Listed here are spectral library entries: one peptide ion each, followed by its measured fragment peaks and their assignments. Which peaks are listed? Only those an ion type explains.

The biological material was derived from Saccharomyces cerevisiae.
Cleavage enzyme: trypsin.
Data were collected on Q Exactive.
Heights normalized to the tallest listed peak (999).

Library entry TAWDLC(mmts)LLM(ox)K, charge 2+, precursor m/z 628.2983
pic 129.102 / 147 [y1-H2O];
pic 145.097 / 678 [a2];
pic 147.112 / 146 [y1];
pic 159.091 / 999 [imm W];
pic 173.092 / 314 [b2];
pic 230.150 / 54 [y2-CH4SO];
pic 258.124 / 47 [internal AW];
pic 294.147 / 232 [y2];
pic 302.113 / 142 [internal WD];
pic 376.172 / 45 [internal LC(mmts)L];
pic 378.117 / 55 [internal DLC(mmts)];
pic 407.231 / 124 [y3];
pic 491.197 / 51 [internal DLC(mmts)L];
pic 520.314 / 103 [y4];
pic 605.314 / 120 [y5-CH4SO];
pic 669.308 / 142 [y5];
pic 718.398 / 125 [y6-CH4SO];
pic 782.391 / 174 [y6];
pic 833.427 / 225 [y7-CH4SO];
pic 897.422 / 267 [y7];
pic 1019.495 / 181 [y8-CH4SO];
pic 1083.498 / 104 [y8]
Match confidence: 99%

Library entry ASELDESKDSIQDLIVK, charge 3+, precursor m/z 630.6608
pic 130.086 / 673 [y1-NH3];
pic 131.081 / 242 [a2];
pic 141.065 / 424 [b2-H2O];
pic 147.113 / 999 [y1];
pic 159.076 / 452 [b2];
pic 246.181 / 791 [y2];
pic 270.108 / 701 [b3-H2O];
pic 288.119 / 250 [b3];
pic 359.266 / 251 [y3];
pic 472.351 / 395 [y4];
pic 587.373 / 273 [y5];
pic 698.408 / 216 [y6-NH3];
pic 715.434 / 741 [y6];
pic 801.937 / 194 [y14^2];
pic 802.435 / 266 [y14^2 M+1];
pic 915.545 / 203 [y8];
pic 1030.575 / 809 [y9];
pic 1158.663 / 157 [y10]
Match confidence: 99%

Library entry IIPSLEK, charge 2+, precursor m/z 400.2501
pic 70.065 / 222 [imm P];
pic 84.045 / 65 [imm E-H2O];
pic 84.081 / 111 [imm K-NH3];
pic 86.097 / 999 [imm L/I];
pic 102.055 / 37 [imm E];
pic 129.102 / 136 [y1-H2O];
pic 130.086 / 60 [y1-NH3];
pic 147.112 / 124 [y1];
pic 199.180 / 401 [a2];
pic 227.174 / 121 [b2];
pic 258.143 / 39 [y2-H2O];
pic 276.154 / 62 [y2];
pic 280.165 / 19 [internal IPS-H2O];
pic 287.165 / 40 [y5^2];
pic 298.175 / 18 [internal IPS];
pic 389.237 / 51 [y3];
pic 427.217 / 47 [internal PSLE];
pic 476.269 / 40 [y4];
pic 573.320 / 237 [y5]
Match confidence: 95%